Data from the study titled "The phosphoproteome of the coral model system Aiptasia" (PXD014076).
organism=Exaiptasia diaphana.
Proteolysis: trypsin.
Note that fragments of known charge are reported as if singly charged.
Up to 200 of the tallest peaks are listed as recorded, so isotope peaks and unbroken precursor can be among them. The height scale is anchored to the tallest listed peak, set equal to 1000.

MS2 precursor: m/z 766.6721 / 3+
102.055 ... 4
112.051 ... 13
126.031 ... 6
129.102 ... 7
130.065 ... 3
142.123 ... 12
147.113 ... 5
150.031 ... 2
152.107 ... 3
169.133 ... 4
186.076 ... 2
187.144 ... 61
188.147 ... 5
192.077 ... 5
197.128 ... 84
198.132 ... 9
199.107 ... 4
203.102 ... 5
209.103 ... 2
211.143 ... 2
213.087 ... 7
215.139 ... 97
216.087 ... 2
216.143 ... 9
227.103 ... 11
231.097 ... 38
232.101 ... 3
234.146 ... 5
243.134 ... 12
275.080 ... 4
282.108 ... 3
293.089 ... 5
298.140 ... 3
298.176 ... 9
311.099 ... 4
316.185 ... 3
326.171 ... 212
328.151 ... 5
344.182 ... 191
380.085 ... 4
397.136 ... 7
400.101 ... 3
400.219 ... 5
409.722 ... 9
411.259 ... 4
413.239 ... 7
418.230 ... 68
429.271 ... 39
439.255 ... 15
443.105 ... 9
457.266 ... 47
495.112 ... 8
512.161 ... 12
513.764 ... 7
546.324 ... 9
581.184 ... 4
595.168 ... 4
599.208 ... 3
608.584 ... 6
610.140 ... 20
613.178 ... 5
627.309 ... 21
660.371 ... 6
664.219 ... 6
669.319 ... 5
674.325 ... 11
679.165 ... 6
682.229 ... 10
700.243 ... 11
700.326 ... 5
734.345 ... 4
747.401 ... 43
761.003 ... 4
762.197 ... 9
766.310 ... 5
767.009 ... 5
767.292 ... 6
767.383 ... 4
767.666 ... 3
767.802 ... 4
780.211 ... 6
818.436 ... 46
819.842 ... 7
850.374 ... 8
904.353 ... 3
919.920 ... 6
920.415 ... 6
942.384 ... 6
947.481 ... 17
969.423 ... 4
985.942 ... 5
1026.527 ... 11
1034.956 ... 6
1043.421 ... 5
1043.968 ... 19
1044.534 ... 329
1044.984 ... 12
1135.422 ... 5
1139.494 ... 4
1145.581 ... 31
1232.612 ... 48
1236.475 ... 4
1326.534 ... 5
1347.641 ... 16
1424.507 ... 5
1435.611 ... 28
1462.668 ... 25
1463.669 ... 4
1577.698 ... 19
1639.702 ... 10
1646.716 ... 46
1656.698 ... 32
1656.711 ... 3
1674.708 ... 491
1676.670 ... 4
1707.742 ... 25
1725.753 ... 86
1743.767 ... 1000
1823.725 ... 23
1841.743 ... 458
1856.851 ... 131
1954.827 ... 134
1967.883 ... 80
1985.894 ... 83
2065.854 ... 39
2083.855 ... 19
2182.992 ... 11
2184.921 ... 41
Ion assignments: 102.055 E immonium, 129.102 y1-H2O, 147.113 y1, 187.144 a2, 188.147 a2 isotope, 197.128 b2-H2O, 198.132 b2-H2O isotope, 199.107 int(TP), 203.102 int(TE-CO), 211.143 int(LP), 213.087 int(TE-H2O), 215.139 b2, 216.143 b2 isotope, 227.103 int(PE), 231.097 int(TE), 232.101 int(TE) isotope, 234.146 y2, 243.134 int(EL), 298.140 int(PEA), 316.185 a3, 326.171 b3-H2O, 328.151 int(TPE), 344.182 b3, 380.085 int(PS(+79.97)D), 400.219 y4-H2O, 409.722 y8^2+, 418.230 y4, 429.271 a4, 439.255 b4-H2O, 457.266 b4, 495.112 int(PS(+79.97)DD), 513.764 y10-H2O^2+, 546.324 y5, 610.140 int(PS(+79.97)DDD), 627.309 int(PEASNK), 660.371 y6, 674.325 y13^2+, 747.401 y7, 761.003 parent-NH3^3+, 818.436 y8, 947.481 y9, 1026.527 y10-H2O, 1043.968 y20-H3PO4^2+, 1044.534 y10, 1135.422 b10-H2O, 1145.581 y11, 1232.612 y12, 1236.475 b11-H2O, 1347.641 y13, 1462.668 y14, 1463.669 y14 isotope, 1577.698 y15, 1646.716 y16-H3PO4, 1743.767 y17-H3PO4, 1823.725 y17-H2O, 1841.743 y17, 1856.851 y18-H3PO4, 1954.827 y18, 1985.894 y19-H3PO4, 2065.854 y19-H2O, 2083.855 y19, 2184.921 y20
Peptide call: ITELPS(+79.97)DDDSTPEASNKPSSK
How sure: high
PTMs: phosphorylation on S6
Formula: C91H149N24O43P
Theoretical neutral mass: 2296.9948 Da
Intensity explained: 77%
Measured neutral mass: 2296.994 Da